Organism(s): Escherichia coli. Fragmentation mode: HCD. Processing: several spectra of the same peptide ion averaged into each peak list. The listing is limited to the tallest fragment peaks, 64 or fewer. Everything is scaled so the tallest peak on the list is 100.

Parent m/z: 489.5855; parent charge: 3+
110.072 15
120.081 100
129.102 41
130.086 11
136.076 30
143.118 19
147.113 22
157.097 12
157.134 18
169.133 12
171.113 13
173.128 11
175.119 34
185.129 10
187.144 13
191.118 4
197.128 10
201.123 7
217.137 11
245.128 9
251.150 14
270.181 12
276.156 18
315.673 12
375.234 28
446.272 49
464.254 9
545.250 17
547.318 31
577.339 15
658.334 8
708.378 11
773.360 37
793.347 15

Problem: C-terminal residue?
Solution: Arginine, i.e. R.

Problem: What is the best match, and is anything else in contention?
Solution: AMRGELDFTASLR
Estimated probability: 0.99

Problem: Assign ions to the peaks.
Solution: 120.08 [imm F] | 173.13 [internal-SL-CO] | 175.12 [y1] | 201.12 [internal-SL] | 375.23 [y3] | 446.27 [y4] | 545.25 [b5] | 547.32 [y5] | 658.33 [b6] | 773.36 [b7]

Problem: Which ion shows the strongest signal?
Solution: m/z 120.081: imm F, the immonium ion of phenylalanine.